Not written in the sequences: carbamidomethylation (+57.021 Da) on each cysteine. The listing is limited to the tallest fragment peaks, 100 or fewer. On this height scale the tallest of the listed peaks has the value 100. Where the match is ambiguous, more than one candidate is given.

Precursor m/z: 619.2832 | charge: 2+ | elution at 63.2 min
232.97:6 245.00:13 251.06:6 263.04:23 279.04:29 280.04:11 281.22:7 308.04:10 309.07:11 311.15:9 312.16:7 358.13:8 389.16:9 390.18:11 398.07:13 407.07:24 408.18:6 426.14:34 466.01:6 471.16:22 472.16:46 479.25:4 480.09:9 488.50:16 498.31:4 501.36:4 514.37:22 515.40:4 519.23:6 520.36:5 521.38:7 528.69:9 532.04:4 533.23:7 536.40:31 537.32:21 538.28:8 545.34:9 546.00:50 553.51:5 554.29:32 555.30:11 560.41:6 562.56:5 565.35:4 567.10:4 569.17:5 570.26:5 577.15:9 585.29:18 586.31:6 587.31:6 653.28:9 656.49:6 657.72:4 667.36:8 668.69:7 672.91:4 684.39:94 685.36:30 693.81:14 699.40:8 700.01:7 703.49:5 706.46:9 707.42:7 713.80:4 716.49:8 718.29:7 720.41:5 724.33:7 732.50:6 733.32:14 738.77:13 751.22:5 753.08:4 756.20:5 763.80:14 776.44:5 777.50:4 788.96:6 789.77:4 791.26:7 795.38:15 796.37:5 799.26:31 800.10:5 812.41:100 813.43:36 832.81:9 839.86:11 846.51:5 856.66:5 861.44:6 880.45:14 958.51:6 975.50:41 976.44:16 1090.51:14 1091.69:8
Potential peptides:
1. NGWRAVQYDE (confidence 99%)
Modified residues: none
Elemental formula: C54H76N16O18
Calculated monoisotopic mass: 1236.5523 Da
Bonds covered: 7 of 9
Species: Schizosaccharomyces pombe
Fragment annotation: 263.04 y2 +DE, 426.14 y3 +Y, 554.29 y4 +Q, 653.28 y5 +V, 724.33 y6 +A, 880.45 y7 +R, 358.13 b3 +NGW, 514.37 b4 +R, 585.29 b5 +A, 684.39 b6 +V, 812.41 b7 +Q, 975.50 b8 +Y, 1090.51 b9 +D, 546.00 b9 2+, 667.36 b6-NH3, 795.38 b7-NH3, 958.51 b8-NH3, 515.40 b4 isotope, 555.30 y4 isotope, 586.31 b5 isotope, 685.36 b6 isotope, 796.37 b7-NH3 isotope, 813.43 b7 isotope, 976.44 b8 isotope, 1091.69 b9 isotope

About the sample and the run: Sample organism: Schizosaccharomyces pombe OY26. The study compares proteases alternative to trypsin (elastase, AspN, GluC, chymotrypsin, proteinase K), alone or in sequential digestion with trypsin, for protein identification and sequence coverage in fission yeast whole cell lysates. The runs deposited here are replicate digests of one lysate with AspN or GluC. Recorded for this sample: strain: oy26; material: whole cell lysate; extract: in-gel digest with GluC. Protein cleavage by Glu-C. Spectra were recorded on LTQ Orbitrap Elite using CID fragmentation. Low-resolution MS/MS; allow 0.5 m/z on fragment masses.